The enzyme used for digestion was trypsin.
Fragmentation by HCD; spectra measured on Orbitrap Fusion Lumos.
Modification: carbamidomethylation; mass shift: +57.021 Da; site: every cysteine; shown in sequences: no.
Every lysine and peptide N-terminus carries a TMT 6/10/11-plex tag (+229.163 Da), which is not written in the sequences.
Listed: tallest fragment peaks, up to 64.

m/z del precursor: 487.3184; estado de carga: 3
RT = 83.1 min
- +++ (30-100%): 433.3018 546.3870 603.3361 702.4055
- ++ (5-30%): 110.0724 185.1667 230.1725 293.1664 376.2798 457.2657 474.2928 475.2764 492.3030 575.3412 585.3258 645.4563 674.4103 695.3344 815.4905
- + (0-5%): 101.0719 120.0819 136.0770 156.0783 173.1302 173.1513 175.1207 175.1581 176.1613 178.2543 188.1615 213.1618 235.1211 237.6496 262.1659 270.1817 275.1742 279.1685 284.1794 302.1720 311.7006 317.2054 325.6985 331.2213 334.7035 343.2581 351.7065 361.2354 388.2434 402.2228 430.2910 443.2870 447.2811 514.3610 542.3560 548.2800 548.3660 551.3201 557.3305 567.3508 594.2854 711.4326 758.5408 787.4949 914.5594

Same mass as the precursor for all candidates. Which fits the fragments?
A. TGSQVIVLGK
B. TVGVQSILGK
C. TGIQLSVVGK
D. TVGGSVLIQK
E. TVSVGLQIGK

Pick A, TGSQVIVLGK.

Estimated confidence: secure
Assigned peaks:
603.3361: b4+
433.3018: y2+
702.4055: b5+
546.3870: y3+
645.4563: y4+
815.4905: b6+
230.1725: cleaved tag
674.4103: a5+
575.3412: a4+
376.2798: y1+
475.2764: b3+
185.1667: int(VI-CO)
457.2657: b3-H2O+
585.3258: b4-H2O+
914.5594: b7+
388.2434: b2+
758.5408: y5+
270.1817: int(VLG)
213.1618: int(VI)
331.2213: b1+
787.4949: a6+
447.2811: a3+
101.0719: Imm-Q